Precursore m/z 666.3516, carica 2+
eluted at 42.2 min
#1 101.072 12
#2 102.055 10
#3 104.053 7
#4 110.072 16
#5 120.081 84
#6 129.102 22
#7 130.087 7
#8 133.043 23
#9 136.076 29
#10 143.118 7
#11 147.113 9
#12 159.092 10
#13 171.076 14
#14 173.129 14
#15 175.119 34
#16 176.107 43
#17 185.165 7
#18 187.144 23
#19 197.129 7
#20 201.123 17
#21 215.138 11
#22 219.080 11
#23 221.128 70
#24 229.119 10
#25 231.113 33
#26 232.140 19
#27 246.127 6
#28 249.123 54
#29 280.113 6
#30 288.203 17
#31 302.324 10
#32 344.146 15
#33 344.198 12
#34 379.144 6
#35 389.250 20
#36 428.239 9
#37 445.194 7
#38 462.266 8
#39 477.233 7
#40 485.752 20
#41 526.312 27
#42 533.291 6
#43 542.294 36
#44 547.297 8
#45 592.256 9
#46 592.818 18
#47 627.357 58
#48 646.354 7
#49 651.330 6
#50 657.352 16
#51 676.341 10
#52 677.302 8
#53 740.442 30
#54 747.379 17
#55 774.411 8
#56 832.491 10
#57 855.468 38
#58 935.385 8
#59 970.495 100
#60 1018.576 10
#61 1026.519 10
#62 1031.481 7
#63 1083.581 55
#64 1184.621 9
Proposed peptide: FTIDDITHTLR (confidence 99%)
Mods: none
Theoretical neutral mass: 1330.6881 Da
Precursor mass error: +0.4 ppm
Matched intensity: 69%
Cleavages seen: 10 of 10
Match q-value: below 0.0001
Protein: Protein 21.1 (QR46_0232, A0A132P0C5)
Taxon: Giardia duodenalis
Neutral mass: 1330.689 Da
Order not shown by the fragments: none
Marked peaks: 970.495: y8; 120.081: F immonium; 221.128: a2; 627.357: y5; 1083.581: y9; 249.123: b2; 855.468: y7; 542.294: y9^2+; 175.119: y1; 231.113: b2-18; 740.442: y6; 526.312: y4; 187.144: internal TI-28; 389.250: y3; 485.752: y8^2+; 592.818: y10^2+; 201.123: internal ID-28; 288.203: y2; 657.352: prec-18^2+; 110.072: H immonium; 344.146: internal IDD; 344.198: b3-18; 215.138: internal TI; 229.119: internal ID; 592.256: b5; 428.239: y7^2+; 1184.621: y10; 197.129: internal TI-18; 477.233: b4; 445.194: internal TIDD; 533.291: y9-18^2+

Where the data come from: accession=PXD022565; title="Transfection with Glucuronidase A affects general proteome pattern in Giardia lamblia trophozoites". Material from Giardia duodenalis assemblage B was analysed. Conditions of this sample: strain: WBC6; material: trophozoites; genotype: wild type (untransfected); medium: modified TYI-S-33. The proteins had been digested by trypsin. The instrument in this experiment was Q Exactive HF; ions were fragmented by HCD.